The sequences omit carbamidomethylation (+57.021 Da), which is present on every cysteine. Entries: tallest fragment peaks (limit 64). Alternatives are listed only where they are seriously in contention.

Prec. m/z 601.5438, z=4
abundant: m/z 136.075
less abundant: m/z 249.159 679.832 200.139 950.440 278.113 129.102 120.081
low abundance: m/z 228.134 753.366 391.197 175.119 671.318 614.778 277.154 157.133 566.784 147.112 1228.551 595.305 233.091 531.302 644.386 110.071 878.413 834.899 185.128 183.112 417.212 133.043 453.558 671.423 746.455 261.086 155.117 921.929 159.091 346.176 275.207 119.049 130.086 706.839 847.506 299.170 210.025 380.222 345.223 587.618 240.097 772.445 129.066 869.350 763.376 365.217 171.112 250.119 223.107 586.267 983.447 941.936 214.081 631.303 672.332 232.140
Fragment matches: 175.119: y1, 566.784: y9²⁺, 631.303: y10²⁺, 679.832: y11²⁺, 453.558: y11³⁺, 753.366: y12²⁺, 834.899: y13²⁺, 878.413: y14²⁺, 921.929: y15²⁺, 950.440: y16²⁺, 277.154: b2, 391.197: b3, 671.318: y11-NH3²⁺, 249.159: a2, 171.112: int. IG, 200.139: int. IN-CO, 228.134: int. IN, 110.071: imm. H, 120.081: imm. F, 136.075: imm. Y
Hits:
* YINIGSSYFPEHGYFRAPER, 99%
Modified residues: none | Molecular formula: C112H155N29O31 | Theoretical neutral mass: 2402.1444 Da | Precursor mass error: +0.7 ppm | Share of listed intensity explained: 61% | Source protein: Multimerin-2 (MMRN2, Q9H8L6) | Protein's organism: Homo sapiens | Observed mass: 2402.146 Da | Residues the ladder does not order: Y1-I2, H12-E19

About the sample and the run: This one is from Homo sapiens. Sample conditions: material: urine; clinical group: healthy; extract: protein fraction (ultrafiltration retentate, digested); fraction: fraction 7-9; method: LC-MS/MS, Q Exactive. The peptide ions were fragmented by HCD.